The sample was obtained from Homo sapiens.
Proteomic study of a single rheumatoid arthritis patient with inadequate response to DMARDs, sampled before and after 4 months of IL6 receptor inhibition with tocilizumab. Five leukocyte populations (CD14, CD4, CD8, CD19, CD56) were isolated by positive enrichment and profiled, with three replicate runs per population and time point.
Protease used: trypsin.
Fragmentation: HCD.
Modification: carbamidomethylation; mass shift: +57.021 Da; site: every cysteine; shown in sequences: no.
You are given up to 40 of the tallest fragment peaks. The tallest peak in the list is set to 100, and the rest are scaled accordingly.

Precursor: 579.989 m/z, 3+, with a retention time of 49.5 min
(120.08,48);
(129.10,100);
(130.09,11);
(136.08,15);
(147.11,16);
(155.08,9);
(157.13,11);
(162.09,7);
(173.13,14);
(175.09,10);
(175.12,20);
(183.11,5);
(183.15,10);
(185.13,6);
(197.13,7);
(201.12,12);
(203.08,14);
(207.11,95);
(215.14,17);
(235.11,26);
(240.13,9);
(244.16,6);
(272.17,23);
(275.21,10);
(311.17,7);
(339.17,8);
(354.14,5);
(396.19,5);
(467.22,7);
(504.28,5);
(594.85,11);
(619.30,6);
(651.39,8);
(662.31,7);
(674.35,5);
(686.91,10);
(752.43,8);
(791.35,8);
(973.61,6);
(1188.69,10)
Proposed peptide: SFMALSQDIQKTIKK
Chance of being right: 99%
Formula: C77H132N20O23S
Calculated mass: 1736.9495 Da
Matched intensity: 75%
Bond coverage: 7 of 14
Taxon: Homo sapiens
Observed mass: 1736.945 Da
Residues whose order the peaks leave open: S1-F2, S6-Q7, D8-I13
Fragment ions: 129.10 is y1-H2O, 207.11 is a2, 120.08 is imm. F, 235.11 is b2, 215.14 is TI internal, 147.11 is y1, 173.13 is LS-CO internal, 203.08 is MA internal, 201.12 is LS internal, 594.85 is y10^2+, 130.09 is y1-NH3, 157.13 is AL-CO internal, 275.21 is y2, 175.09 is MA-CO internal, 1188.69 is y10, 686.91 is y12^2+, 752.43 is y13^2+, 651.39 is y11^2+, 197.13 is TI-H2O internal, 619.30 is b6-H2O, 185.13 is AL internal, 973.61 is y8, 183.11 is LS-H2O internal